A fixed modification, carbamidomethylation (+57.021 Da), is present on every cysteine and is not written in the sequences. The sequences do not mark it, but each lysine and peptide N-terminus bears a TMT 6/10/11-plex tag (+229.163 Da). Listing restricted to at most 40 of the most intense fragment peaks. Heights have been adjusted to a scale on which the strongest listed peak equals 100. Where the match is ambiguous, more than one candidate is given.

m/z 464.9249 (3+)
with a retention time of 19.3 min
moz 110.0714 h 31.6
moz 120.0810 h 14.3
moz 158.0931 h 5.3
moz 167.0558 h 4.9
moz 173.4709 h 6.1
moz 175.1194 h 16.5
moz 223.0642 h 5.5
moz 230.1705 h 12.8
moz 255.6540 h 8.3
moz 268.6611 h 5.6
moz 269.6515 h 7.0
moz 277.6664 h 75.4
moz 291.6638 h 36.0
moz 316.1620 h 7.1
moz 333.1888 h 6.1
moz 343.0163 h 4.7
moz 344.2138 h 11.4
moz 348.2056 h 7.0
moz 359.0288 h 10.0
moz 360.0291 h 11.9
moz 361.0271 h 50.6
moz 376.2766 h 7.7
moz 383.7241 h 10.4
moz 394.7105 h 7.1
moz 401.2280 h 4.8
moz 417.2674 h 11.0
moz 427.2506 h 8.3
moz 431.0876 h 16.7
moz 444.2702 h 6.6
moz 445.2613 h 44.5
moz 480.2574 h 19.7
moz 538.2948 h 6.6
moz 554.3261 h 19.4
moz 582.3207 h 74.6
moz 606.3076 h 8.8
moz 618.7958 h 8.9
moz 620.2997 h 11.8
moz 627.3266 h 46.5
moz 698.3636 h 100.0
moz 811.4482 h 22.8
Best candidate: NTHIAFFSAR
Reliability: near certain
Mods: only the fixed ones; Chemical formula: C61[13C]4H98N17[15N]O16; Calculated monoisotopic mass: 1391.7513 Da; Error: +1.1 ppm; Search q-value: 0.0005; Protein match: Pyrrolo-quinoline quinone repeat domain-containing protein (CHLRE_16g690950v5, A0A2K3CSM3); Position in protein: 169-178; Observed mass: 1391.753 Da
Assignments:
moz 110.0714 h 31.6 ion immonium H
moz 120.0810 h 14.3 ion immonium F
moz 158.0931 h 5.3 ion y1-NH3
moz 167.0558 h 4.9 ion ?
moz 173.4709 h 6.1 ion ?
moz 175.1194 h 16.5 ion y1
moz 223.0642 h 5.5 ion ?
moz 230.1705 h 12.8 ion intact tag
moz 255.6540 h 8.3 ion ?
moz 268.6611 h 5.6 ion ?
moz 269.6515 h 7.0 ion ?
moz 277.6664 h 75.4 ion ?
moz 291.6638 h 36.0 ion b3++
moz 316.1620 h 7.1 ion y3-NH3
moz 333.1888 h 6.1 ion y3
moz 343.0163 h 4.7 ion ?
moz 344.2138 h 11.4 ion b1
moz 348.2056 h 7.0 ion b4++
moz 359.0288 h 10.0 ion ?
moz 360.0291 h 11.9 ion ?
moz 361.0271 h 50.6 ion ?
moz 376.2766 h 7.7 ion ?
moz 383.7241 h 10.4 ion b5++
moz 394.7105 h 7.1 ion ?
moz 401.2280 h 4.8 ion ?
moz 417.2674 h 11.0 ion a2
moz 427.2506 h 8.3 ion b2-H2O
moz 431.0876 h 16.7 ion ?
moz 444.2702 h 6.6 ion ?
moz 445.2613 h 44.5 ion b2
moz 480.2574 h 19.7 ion y4
moz 538.2948 h 6.6 ion ?
moz 554.3261 h 19.4 ion a3
moz 582.3207 h 74.6 ion b3
moz 606.3076 h 8.8 ion ?
moz 618.7958 h 8.9 ion ?
moz 620.2997 h 11.8 ion ?
moz 627.3266 h 46.5 ion y5
moz 698.3636 h 100.0 ion y6
moz 811.4482 h 22.8 ion y7

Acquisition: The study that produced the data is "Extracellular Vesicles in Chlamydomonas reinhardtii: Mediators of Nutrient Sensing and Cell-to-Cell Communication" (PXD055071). Taxonomy: Chlamydomonas reinhardtii. The sample: material: extracellular vesicles from culture medium. The proteins were cleaved with trypsin. Fragmentation was carried out by HCD, with Orbitrap Fusion as the instrument.